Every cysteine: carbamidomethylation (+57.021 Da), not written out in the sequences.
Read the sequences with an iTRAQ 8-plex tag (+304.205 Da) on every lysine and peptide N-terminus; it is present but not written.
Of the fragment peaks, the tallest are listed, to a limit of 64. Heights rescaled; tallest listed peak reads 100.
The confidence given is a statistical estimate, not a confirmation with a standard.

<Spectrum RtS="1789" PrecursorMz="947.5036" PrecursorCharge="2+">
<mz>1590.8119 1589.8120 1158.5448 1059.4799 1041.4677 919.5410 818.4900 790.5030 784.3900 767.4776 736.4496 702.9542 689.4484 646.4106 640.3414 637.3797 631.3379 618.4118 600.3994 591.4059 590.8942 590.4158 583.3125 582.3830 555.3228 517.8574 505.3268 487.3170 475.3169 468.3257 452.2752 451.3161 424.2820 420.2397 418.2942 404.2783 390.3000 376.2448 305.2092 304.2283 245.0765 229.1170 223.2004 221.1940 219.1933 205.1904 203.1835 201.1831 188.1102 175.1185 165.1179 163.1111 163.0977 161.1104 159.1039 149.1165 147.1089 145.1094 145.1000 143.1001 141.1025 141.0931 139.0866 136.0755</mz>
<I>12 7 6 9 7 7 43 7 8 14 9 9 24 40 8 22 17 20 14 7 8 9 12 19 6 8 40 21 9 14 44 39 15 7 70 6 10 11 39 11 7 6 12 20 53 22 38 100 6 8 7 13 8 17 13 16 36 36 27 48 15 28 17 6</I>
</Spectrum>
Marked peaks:
ion	m/z
y1 +K	451.3161
y3 +GE	637.3797
y4 +V	736.4496
b1 +F	452.2752
b2 +M	583.3125
b3 +G	640.3414
b5 +GS	784.3900
b8 +MGS	1059.4799
b9 +V	1158.5448
y5-NH3	818.4900
b8-H2O	1041.4677
a1	424.2820
a2	555.3228
cleaved tag	305.2092
Shortlist:
  FMGGSMGSVVGEK [very strong, 99%]
Elemental formula: C68[13C]14H136N20[15N]2O24S2; Mass error: -1.2 ppm; Intensity explained: 21%; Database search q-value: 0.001; From protein: Acetyl-coenzyme A carboxylase carboxyl transferase subunit beta (accD, B0JI13); Residues: 135-147; Organism: Microcystis aeruginosa; Residues the ladder does not order: G4-S5, M6-S8, G11-E12

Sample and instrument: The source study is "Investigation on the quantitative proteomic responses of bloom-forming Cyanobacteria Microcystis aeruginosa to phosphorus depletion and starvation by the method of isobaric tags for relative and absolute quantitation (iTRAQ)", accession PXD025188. Source species: Microcystis aeruginosa. Recorded for this sample: strain: FACHB-905; material: cells; medium: BG-11 with varied phosphorus; time: 7 days; mixed conditions: phosphorus 5.4 mg/L (2 replicates), 0.054 mg/L (3 replicates), 0 mg/L (3 replicates); fraction: SCX fraction 6. Protease used: trypsin. Fragmentation was carried out by HCD, with Q Exactive HF as the instrument.